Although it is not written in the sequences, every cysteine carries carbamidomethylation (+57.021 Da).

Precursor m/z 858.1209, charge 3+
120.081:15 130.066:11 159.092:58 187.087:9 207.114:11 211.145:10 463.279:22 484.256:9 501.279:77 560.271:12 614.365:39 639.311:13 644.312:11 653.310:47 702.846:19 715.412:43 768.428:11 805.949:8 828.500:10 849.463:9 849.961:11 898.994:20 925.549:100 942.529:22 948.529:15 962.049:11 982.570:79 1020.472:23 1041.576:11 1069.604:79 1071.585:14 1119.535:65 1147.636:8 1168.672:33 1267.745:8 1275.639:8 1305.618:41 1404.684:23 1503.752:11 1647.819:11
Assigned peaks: y8 at 925.55, y10 at 1069.60, y9 at 982.57, y4 at 501.28, b9 at 1119.54, imm(W) at 159.09, b10++ at 653.31, y6 at 715.41, b10 at 1305.62, y5 at 614.37, y11 at 1168.67, b11 at 1404.68, b8 at 1020.47, y8++ at 463.28, b11++ at 702.85, imm(F) at 120.08, b9++ at 560.27, b14 at 1647.82, b10-H2O++ at 644.31, b12 at 1503.75, y14-NH3++ at 768.43, y7 at 828.50, int PL at 211.15, y4-NH3 at 484.26, y12 at 1267.75
Possible sequences: {"ELTERFEDVWVVSGPLTLPQTR": "very high, 99%"}
PTMs: none; Molecular formula: C116H182N30O36; Monoisotopic mass: 2571.3333 Da; Error: +2.9 ppm; Explained intensity: 83%; Backbone bonds with an ion: 11 of 21; Protein: Nuclease EXOG, mitochondrial (EXOG, Q9Y2C4); Residues: 184-205; Residues whose order the peaks leave open: E1-D8, P19-R22

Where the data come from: The sample material stems from Homo sapiens. enzyme=trypsin. Ions fragmented via HCD.